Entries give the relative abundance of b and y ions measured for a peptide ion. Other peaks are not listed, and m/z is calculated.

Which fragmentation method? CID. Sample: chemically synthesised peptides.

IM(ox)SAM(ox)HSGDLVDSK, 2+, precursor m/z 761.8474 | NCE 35
1289.5500 100 <b12>
631.7877 62 <y12^2+>
561.3243 54 <y5>
962.3706 54 <b9>
1262.5681 46 <y12>
234.1448 38 <y2>
705.3054 38 <y13^2+>
1174.5231 38 <b11>
820.4047 31 <y8>
957.4636 31 <y9>
1175.5361 31 <y11>
349.1718 23 <y3>
703.2902 23 <b6>
733.3727 23 <y7>
790.3222 23 <b7>
676.3512 15 <y6>
688.7947 15 <b13^2+>
1075.4547 15 <b10>
1104.4990 15 <y10>
448.2402 8 <y4>
645.2787 8 <b12^2+>

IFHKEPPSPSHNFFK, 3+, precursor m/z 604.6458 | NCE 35
579.2905 100 <y10^2+>
776.3888 97 <y13^2+>
438.7218 48 <y7^2+>
707.8593 42 <y12^2+>
655.3562 34 <b5>
876.4363 31 <y7>
833.4122 29 <b14^2+>
468.7505 22 <b8^2+>
398.2187 18 <b3>
849.9230 15 <y14^2+>
936.4938 12 <b8>
526.3137 11 <b4>
555.2925 9 <y4>
692.3515 9 <y5>
261.1598 8 <b2>
376.7081 8 <b6^2+>
779.3835 8 <y6>
1157.5739 8 <y10>
759.8781 6 <b13^2+>
963.4683 6 <y8>
294.1812 5 <y2>
346.6794 5 <y5^2+>
425.2345 5 <b7^2+>
530.7642 5 <y9^2+>
629.3224 5 <b11^2+>
686.3439 5 <b12^2+>
441.2496 3 <y3>
482.2378 3 <y8^2+>
752.4090 3 <b6>
1060.5210 3 <y9>
643.8118 2 <y11^2+>
1286.6165 2 <y11>

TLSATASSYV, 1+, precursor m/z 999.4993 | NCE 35
882.4203 100 <b9>
785.3676 37 <y8>
632.3250 26 <b7>
719.3570 21 <b8>
545.2930 14 <b6>
627.2985 9 <y6>
698.3356 9 <y7>
474.2558 7 <b5>
526.2507 2 <y5>

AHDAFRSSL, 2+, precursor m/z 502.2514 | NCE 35
795.3995 100 <y7>
209.1033 52 <b2>
466.7329 43 <y8^2+>
436.7041 29 <b8^2+>
680.3726 29 <y6>
324.1302 17 <b3>
609.3355 14 <y5>
306.1660 8 <y3>
395.1674 7 <b4>
462.2671 6 <y4>
542.2358 4 <b5>
349.6721 3 <b6^2+>
393.1881 3 <b7^2+>
698.3369 3 <b6>
872.4009 2 <b8>
785.3689 1 <b7>

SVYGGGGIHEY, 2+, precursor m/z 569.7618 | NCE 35
476.7116 100 <y9^2+>
479.2249 58 <b10^2+>
952.4159 42 <y9>
561.2667 40 <y4>
957.4424 38 <b10>
789.3526 27 <y8>
182.0812 13 <y1>
448.1827 13 <y3>
732.3311 13 <y7>
187.1077 7 <b2>
350.1711 6 <b3>
675.3097 6 <y6>
618.2882 4 <y5>
691.3409 4 <b8>
828.3999 4 <b9>
407.1925 3 <b4>
311.1237 2 <y2>
414.7036 2 <b9^2+>
526.2458 2 <y10^2+>
464.2140 1 <b5>

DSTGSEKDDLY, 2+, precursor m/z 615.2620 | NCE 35
1048.4429 100 <b10>
525.2191 43 <y4>
182.0812 13 <y1>
514.2325 13 <y9^2+>
935.3589 13 <b9>
926.4102 11 <y8>
782.3567 5 <y6>
869.3887 5 <y7>
295.1652 4 <y2>
653.3141 4 <y5>
557.7486 3 <y10^2+>
1027.4579 3 <y9>
448.1674 2 <b5>
468.1831 2 <b9^2+>
577.2100 2 <b6>
705.3050 2 <b7>
820.3319 2 <b8>